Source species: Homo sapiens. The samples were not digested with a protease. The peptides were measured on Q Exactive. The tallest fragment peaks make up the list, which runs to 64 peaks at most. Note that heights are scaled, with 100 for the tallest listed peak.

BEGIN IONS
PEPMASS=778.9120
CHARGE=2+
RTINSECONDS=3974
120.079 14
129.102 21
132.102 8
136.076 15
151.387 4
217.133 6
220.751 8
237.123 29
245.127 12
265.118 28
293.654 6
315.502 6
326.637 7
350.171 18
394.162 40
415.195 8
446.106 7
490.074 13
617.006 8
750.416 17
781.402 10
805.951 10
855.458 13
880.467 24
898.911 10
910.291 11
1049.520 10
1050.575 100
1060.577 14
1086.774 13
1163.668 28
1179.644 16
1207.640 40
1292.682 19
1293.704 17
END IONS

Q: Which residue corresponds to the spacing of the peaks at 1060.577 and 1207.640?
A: The residue mass of phenylalanine (F) is 147.068, which matches the gap of 147.063.

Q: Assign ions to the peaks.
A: 350.17 [y3 +PFS], 781.40 [y6 +RQF], 880.47 [y7 +V], 1050.58 [y9 +GI], 1163.67 [y10 +I], 1292.68 [y11 +E], 265.12 [b2 +TY], 394.16 [b3 +E], 1060.58 [b9], 1207.64 [b10 +F], 237.12 [a2], 1179.64 [a10], 217.13 [int(FP-CO)], 245.13 [int(FP)], 120.08 [F immonium], 136.08 [Y immonium]

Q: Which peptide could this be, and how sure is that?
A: TYEIGIVRQFPFS
Probability correct: 99%

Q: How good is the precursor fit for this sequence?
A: The calculated m/z is 778.9090, so the error is +3.8 ppm.